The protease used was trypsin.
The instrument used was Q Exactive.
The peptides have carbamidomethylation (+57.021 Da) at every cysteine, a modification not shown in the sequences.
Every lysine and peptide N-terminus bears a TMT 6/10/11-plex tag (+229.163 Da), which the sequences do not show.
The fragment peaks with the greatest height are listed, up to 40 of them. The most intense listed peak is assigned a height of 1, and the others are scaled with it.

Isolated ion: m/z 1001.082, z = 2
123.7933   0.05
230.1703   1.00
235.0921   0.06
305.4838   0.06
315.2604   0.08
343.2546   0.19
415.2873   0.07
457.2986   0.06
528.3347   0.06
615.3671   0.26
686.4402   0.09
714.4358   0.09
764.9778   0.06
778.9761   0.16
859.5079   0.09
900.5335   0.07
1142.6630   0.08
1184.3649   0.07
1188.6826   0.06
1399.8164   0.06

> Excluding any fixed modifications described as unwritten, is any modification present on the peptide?
None.

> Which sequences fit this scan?
* LGGASVVSLEGKPLTD, 99%

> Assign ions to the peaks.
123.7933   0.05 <?>
230.1703   1.00 <whole tag>
235.0921   0.06 <y2>
305.4838   0.06 <?>
315.2604   0.08 <a1>
343.2546   0.19 <b1>
415.2873   0.07 <GK internal>
457.2986   0.06 <b3>
528.3347   0.06 <b4>
615.3671   0.26 <b5>
686.4402   0.09 <a6>
714.4358   0.09 <b6>
764.9778   0.06 <?>
778.9761   0.16 <b12++>
859.5079   0.09 <y6>
900.5335   0.07 <b8>
1142.6630   0.08 <b10>
1184.3649   0.07 <?>
1188.6826   0.06 <?>
1399.8164   0.06 <?>

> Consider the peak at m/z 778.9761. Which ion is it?
At m/z 778.9761: b12++, corresponding to the first 12 residues (LGGASVVSLEGK), charge 2+.

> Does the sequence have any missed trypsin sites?
None.

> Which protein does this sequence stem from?
Cofilin-1 (cfl1, Q6TH32), residues 150 to 165.

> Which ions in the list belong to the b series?
b1, b3, b4, b5, b6, b8, b10 and b12.